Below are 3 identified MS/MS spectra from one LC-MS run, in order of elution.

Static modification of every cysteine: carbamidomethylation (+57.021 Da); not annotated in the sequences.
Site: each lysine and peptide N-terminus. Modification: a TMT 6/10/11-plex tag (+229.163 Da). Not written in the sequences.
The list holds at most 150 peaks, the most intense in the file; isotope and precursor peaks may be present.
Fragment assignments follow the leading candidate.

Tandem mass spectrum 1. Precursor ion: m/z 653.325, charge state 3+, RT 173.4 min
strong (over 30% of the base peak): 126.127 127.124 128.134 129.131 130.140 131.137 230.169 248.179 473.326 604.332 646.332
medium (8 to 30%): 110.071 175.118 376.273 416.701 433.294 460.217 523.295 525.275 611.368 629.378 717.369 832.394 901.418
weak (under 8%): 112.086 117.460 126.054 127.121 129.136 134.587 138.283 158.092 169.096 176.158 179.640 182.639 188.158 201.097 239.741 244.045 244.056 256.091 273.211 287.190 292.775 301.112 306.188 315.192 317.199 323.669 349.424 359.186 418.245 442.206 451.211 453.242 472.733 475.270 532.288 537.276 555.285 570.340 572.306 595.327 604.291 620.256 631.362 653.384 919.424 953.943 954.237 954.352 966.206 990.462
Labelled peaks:
376.27 → y1 +K
473.33 → y2 +P
317.20 → b1 +S
418.25 → b2 +T
475.27 → b3 +G
532.29 → b4 +G
646.33 → b6 +GG
717.37 → b7 +A
832.39 → b8 +D
919.42 → b9 +S
990.46 → b10 +A
629.38 → y4-H3PO4
315.19 → y4-H3PO4^2
572.31 → y10-H3PO4^2
901.42 → b9-H2O
301.11 → int. GGAD
230.17 → cleaved tag
126.13 → reporter
127.12 → reporter
127.12 → reporter
128.13 → reporter
129.13 → reporter
129.14 → reporter
130.14 → reporter
131.14 → reporter
Proposed peptide: STGGGGADSAAAVSS(+79.97)PK, highly likely, 85% / STGGGGADSAAAVS(+79.97)SPK, less likely, 10%
Theoretical neutral mass: 1956.9559 Da
Explained intensity: 65%
Bonds covered: 11 of 16
Protein match: Uncharacterized protein (CHLRE_03g176600v5, A0A2K3DXH3)

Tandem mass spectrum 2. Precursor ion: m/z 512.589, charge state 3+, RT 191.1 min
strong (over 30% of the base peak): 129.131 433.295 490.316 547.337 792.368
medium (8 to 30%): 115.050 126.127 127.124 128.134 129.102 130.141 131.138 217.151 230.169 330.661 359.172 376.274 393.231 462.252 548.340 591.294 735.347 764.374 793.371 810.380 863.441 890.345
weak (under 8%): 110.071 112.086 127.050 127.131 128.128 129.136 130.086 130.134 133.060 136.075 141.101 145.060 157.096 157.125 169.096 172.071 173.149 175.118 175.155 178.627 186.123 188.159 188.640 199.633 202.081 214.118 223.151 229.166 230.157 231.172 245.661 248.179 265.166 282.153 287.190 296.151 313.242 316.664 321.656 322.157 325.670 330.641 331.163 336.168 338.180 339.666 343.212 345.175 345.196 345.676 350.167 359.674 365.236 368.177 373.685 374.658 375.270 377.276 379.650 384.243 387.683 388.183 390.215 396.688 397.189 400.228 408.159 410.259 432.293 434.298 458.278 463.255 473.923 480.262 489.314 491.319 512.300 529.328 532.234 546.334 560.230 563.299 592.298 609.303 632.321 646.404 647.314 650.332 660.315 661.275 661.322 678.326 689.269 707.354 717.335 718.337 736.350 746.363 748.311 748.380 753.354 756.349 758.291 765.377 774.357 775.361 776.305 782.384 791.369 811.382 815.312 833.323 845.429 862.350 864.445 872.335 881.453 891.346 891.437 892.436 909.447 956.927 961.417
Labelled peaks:
376.27 → y1 +K
188.64 → y1^2
433.30 → y2 +G
217.15 → y2^2
490.32 → y3 +G
245.66 → y3^2
547.34 → y4 +G
646.40 → y5 +V
393.23 → b1 +Y
560.23 → b2 +S(+79.97)
689.27 → b3 +E
776.31 → b4 +S
833.32 → b5 +G
890.35 → b6 +G
529.33 → y4-H2O
462.25 → b2-H3PO4
591.29 → b3-H3PO4
678.33 → b4-H3PO4
758.29 → b4-H2O
735.35 → b5-H3PO4
815.31 → b5-H2O
792.37 → b6-H3PO4
872.34 → b6-H2O
891.44 → b7-H3PO4
365.24 → a1
532.23 → a2
661.28 → a3
748.31 → a4
862.35 → a6
115.05 → int. GG
127.05 → int. SG-H2O
129.10 → int. GV-CO
145.06 → int. SG
157.10 → int. GV
172.07 → int. GGG
202.08 → int. SGG
214.12 → int. GGV
136.08 → immonium Y
230.17 → cleaved tag
126.13 → reporter
127.12 → reporter
127.13 → reporter
128.13 → reporter
128.13 → reporter
129.13 → reporter
129.14 → reporter
130.13 → reporter
130.14 → reporter
131.14 → reporter
231.17 → cleaved tag+i
377.28 → y1+i
434.30 → y2+i
463.26 → b2-H3PO4+i
491.32 → y3+i
548.34 → y4+i
592.30 → b3-H3PO4+i
736.35 → b5-H3PO4+i
793.37 → b6-H3PO4+i
891.35 → b6+i
892.44 → b7-H3PO4+i
Proposed peptide: YS(+79.97)ESGGVGGGK, almost certain, 99%
Theoretical neutral mass: 1534.7434 Da
Explained intensity: 77%
Bonds covered: 10 of 10
Protein match: Uncharacterized protein (CHLRE_03g161550v5, A8IFZ1)

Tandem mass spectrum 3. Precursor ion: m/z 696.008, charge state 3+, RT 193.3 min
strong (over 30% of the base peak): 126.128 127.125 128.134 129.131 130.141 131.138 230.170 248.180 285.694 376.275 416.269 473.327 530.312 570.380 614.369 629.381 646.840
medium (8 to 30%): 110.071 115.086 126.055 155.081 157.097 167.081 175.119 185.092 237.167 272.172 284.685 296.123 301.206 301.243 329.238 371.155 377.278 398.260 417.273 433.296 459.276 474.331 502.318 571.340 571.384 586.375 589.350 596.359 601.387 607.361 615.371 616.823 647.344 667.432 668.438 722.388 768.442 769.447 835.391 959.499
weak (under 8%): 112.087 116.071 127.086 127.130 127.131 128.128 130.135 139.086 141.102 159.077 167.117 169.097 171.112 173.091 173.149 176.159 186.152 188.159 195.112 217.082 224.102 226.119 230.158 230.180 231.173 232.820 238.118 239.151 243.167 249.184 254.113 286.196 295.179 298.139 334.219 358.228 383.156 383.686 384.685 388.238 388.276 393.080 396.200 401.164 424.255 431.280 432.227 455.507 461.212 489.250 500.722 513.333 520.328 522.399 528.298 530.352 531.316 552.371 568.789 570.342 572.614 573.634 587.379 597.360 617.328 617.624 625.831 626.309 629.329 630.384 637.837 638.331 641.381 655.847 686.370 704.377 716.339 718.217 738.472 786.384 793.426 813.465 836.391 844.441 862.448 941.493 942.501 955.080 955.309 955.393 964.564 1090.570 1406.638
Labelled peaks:
376.28 → y1 +K
433.30 → y2 +G
520.33 → y3 +S
607.36 → y4 +S
722.39 → y5 +D
793.43 → y6 +A
301.21 → b1 +A
388.24 → b2 +S
459.28 → b3 +A
530.31 → b4 +A
629.38 → b5 +V
813.47 → b7 +PS
942.50 → b8 +E
416.27 → y2-NH3
502.32 → y3-H2O
589.35 → y4-H2O
295.18 → y4-H2O^2
704.38 → y5-H2O
862.45 → y7-H2O
959.50 → y8-H2O
431.28 → a3
601.39 → a5
371.16 → int. PSAD
230.17 → cleaved tag
126.13 → reporter
127.13 → reporter
127.13 → reporter
127.13 → reporter
128.13 → reporter
128.13 → reporter
129.13 → reporter
130.14 → reporter
130.14 → reporter
131.14 → reporter
231.17 → cleaved tag+i
377.28 → y1+i
417.27 → y2-NH3+i
531.32 → b4+i
630.38 → b5+i
Proposed peptide: ASAAVPSES(+79.97)PSADSSGK, highly likely, 95%
Theoretical neutral mass: 2085.0033 Da
Explained intensity: 52%
Bonds covered: 13 of 16
Protein match: Putative sphingomylinase (SM, Q0ZAI8)

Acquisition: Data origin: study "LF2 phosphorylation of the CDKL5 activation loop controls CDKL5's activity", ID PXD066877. Species of origin: Chlamydomonas reinhardtii. Conditions of this sample: method: TMT 6-plex, Q Exactive Plus. Digestion was done with trypsin. Fragmentation = HCD.